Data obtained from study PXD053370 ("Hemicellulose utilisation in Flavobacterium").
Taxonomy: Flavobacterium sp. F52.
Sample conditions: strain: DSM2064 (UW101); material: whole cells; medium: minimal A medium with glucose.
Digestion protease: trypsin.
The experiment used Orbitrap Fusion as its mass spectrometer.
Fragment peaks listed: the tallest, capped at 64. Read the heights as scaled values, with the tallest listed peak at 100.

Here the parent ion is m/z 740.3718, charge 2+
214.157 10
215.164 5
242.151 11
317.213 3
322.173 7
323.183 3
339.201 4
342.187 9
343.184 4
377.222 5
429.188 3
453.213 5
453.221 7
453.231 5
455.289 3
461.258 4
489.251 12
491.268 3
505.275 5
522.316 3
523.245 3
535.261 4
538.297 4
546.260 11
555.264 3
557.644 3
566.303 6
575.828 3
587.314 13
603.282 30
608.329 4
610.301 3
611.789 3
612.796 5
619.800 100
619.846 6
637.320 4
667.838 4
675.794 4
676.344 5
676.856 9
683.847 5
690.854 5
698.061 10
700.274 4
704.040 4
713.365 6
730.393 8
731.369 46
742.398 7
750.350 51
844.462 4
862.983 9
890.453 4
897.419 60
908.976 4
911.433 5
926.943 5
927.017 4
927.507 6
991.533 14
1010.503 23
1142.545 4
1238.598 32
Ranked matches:
#1 QLPMLFFGGENAR: confident, 99%
Modified residues: none | Formula: C67H102N18O18S | Calculated monoisotopic mass: 1478.7340 Da | Precursor mass error: -3.4 ppm | Explained intensity: 66% | Bond coverage: 8 of 12 | Order not shown by the fragments: G9-R13
Peak assignments: y(5) = 546.260, y(6) +G = 603.282, y(7) +F = 750.350, y(8) +F = 897.419, y(9) +L = 1010.503, y(11) +PM = 1238.598, y(11)^2+ = 619.800, y(12)^2+ +L = 676.344, b(2) +QL = 242.151, b(3) +P = 339.201, b(6) +MLF = 730.393, y(3)-H2O = 342.187, b(3)-NH3 = 322.173, b(4)-NH3 = 453.213, b(5)-NH3 = 566.303, b(6)-NH3 = 713.365, a(2) = 214.157, precursor-H2O^2+ = 731.369, internal-PMLF = 489.251